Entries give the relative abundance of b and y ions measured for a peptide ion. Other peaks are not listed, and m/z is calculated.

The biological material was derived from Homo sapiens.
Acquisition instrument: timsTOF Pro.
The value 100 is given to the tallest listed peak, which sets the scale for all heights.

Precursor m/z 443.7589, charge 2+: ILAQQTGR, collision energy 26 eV
333.188 <35> "y3"
461.247 <22> "y4"
589.305 <100> "y5"
660.342 <84> "y6"
773.426 <50> "y7"

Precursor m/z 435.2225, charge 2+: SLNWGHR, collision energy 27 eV
312.178 <16> "y2"
315.166 <19> "b3"
369.199 <42> "y3"
555.279 <40> "y4"
669.322 <100> "y5"

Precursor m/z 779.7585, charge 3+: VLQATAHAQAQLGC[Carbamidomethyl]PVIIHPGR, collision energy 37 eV
329.193 <49> "y3"
412.255 <35> "b4"
444.774 <60> "y8^2"
466.252 <25> "y4"
524.790 <65> "y9^2"
560.299 <51> "b11^2"
579.336 <50> "y5"
616.841 <56> "b12^2"
645.352 <35> "b13^2"
692.420 <33> "y6"
721.399 <13> "b7"
725.367 <42> "b14^2"
791.489 <42> "y7"
792.436 <32> "b8"
877.468 <55> "y16^2"
888.541 <100> "y8"
920.495 <27> "b9"
963.510 <21> "y18^2"
999.029 <24> "y19^2"
1048.572 <46> "y9"
1105.594 <36> "y10"
1119.591 <60> "b11"
1218.678 <42> "y11"
1232.675 <43> "b12"
1289.696 <22> "b13"

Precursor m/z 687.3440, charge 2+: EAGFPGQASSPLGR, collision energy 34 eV
258.108 <49> "b3"
405.177 <26> "b4"
442.277 <29> "y4"
529.309 <39> "y5"
616.341 <42> "y6"
687.378 <62> "y7"
758.347 <29> "b8"
815.437 <24> "y8"
872.458 <27> "y9"
969.511 <100> "y10"
1173.601 <3> "y12"

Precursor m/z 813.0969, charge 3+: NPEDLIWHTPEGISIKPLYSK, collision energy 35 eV
341.146 <63> "b3"
456.173 <51> "b4"
468.282 <57> "y8^2"
553.334 <90> "y10^2"
607.345 <42> "y5"
666.382 <71> "y12^2"
666.815 <100> "b11^2"
682.341 <85> "b6"
935.017 <54> "y16^2"
1048.640 <57> "y9"
1049.073 <57> "y18^2"
1105.662 <73> "y10"

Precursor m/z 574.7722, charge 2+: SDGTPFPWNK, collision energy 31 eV
261.156 <70> "y2"
361.135 <51> "b4"
447.235 <42> "y3"
458.188 <61> "b5"
544.288 <86> "y4"
605.257 <56> "b6"
691.356 <20> "y5"
788.409 <100> "y6"
889.457 <30> "y7"
946.478 <30> "y8"

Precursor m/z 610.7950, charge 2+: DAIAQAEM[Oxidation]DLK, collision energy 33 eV
260.197 <83> "y2"
651.302 <81> "y5"
722.339 <45> "y6"
850.398 <100> "y7"
921.435 <46> "y8"
1034.519 <92> "y9"

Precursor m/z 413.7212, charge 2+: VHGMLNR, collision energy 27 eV
289.162 <23> "y2"
533.286 <36> "y4"
538.281 <25> "b5"
590.308 <100> "y5"
727.367 <34> "y6"

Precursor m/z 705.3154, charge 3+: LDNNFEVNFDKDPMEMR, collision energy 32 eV
306.159 <27> "y2"
389.665 <69> "y6^2"
457.204 <36> "b4"
604.273 <38> "b5"
641.781 <41> "y10^2"
663.295 <89> "y5"
691.316 <51> "y11^2"
726.326 <40> "b12^2"
733.315 <49> "b6"
755.837 <60> "y12^2"
778.322 <18> "y6"
829.371 <52> "y13^2"
832.384 <5> "b7"
906.417 <95> "y7"
943.414 <60> "y15^2"
1000.927 <100> "y16^2"
1021.444 <20> "y8"
1168.513 <19> "y9"
1282.555 <57> "y10"
1510.667 <10> "y12"

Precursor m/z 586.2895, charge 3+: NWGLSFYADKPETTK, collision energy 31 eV
301.130 <7> "b2"
358.151 <30> "b3"
478.251 <3> "y4"
526.767 <35> "y9^2"
575.304 <23> "y5"
600.301 <56> "y10^2"
643.817 <27> "y11^2"
700.359 <38> "y12^2"
703.398 <29> "y6"
728.870 <100> "y13^2"
755.354 <3> "b13^2"
818.425 <29> "y7"
889.463 <47> "y8"
1052.526 <39> "y9"
1199.594 <8> "y10"
1286.626 <28> "y11"

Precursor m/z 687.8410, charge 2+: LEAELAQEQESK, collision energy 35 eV
243.134 <100> "b2"
314.171 <85> "b3"
443.214 <93> "b4"
491.246 <49> "y4"
620.289 <69> "y5"
748.347 <37> "y6"
755.393 <49> "b7"
819.384 <34> "y7"
932.468 <25> "y8"
1061.511 <34> "y9"
1132.548 <67> "y10"

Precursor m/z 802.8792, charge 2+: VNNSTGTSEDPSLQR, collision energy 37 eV
328.162 <72> "b3"
415.194 <34> "b4"
503.294 <40> "y4"
516.241 <51> "b5"
573.263 <37> "b6"
600.346 <100> "y5"
674.310 <73> "b7"
715.373 <62> "y6"
844.416 <26> "y7"
931.448 <38> "y8"
1005.412 <26> "b10"
1032.496 <35> "y9"
1089.517 <34> "y10"
1190.565 <26> "y11"
1277.597 <11> "y12"
1391.640 <23> "y13"